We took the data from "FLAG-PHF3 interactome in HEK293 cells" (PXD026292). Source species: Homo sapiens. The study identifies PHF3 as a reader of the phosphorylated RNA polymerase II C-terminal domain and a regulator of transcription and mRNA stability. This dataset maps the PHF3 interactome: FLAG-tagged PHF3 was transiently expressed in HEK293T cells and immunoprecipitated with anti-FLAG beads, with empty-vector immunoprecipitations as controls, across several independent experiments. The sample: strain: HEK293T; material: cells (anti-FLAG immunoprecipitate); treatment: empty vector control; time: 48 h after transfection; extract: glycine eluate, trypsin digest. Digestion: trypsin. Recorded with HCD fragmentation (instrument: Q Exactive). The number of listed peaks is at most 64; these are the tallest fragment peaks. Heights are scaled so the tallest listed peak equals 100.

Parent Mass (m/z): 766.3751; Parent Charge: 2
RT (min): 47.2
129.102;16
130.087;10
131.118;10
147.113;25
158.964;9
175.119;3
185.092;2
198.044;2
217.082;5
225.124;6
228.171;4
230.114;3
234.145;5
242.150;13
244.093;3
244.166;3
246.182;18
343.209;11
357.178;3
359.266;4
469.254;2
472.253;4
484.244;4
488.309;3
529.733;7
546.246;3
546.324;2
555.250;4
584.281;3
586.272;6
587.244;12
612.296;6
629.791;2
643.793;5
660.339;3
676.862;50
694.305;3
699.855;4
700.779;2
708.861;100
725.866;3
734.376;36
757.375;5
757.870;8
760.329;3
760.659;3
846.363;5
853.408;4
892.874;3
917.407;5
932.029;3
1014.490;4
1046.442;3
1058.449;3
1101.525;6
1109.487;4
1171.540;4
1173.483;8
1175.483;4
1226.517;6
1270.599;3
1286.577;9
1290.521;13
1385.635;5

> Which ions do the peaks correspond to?
| m/z | ion |
|---|---|
| 708.86 | y12²⁺ |
| 676.86 | y12-CH4SO²⁺ |
| 734.38 | precursor-CH4SO²⁺ |
| 147.11 | y1 |
| 246.18 | y2 |
| 129.10 | y1-H2O |
| 587.24 | b10²⁺ |
| 130.09 | y1-NH3 |
| 1286.58 | b11 |
| 1173.48 | b10 |
| 757.87 | precursor-NH3²⁺ |
| 1385.64 | b12 |
| 757.38 | precursor-H2O²⁺ |
| 643.79 | b11²⁺ |
| 359.27 | y3 |
| 699.86 | y12-H2O²⁺ |
| 1109.49 | b10-CH4SO |
| 228.17 | y2-H2O |
| 488.31 | y4 |
| 660.34 | y11²⁺ |
| 584.28 | b5 |
| 185.09 | a2 |
| 469.25 | int. PSQR |

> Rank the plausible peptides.
DPSQRPSM(+15.99)EEIVK
Estimated confidence: 99%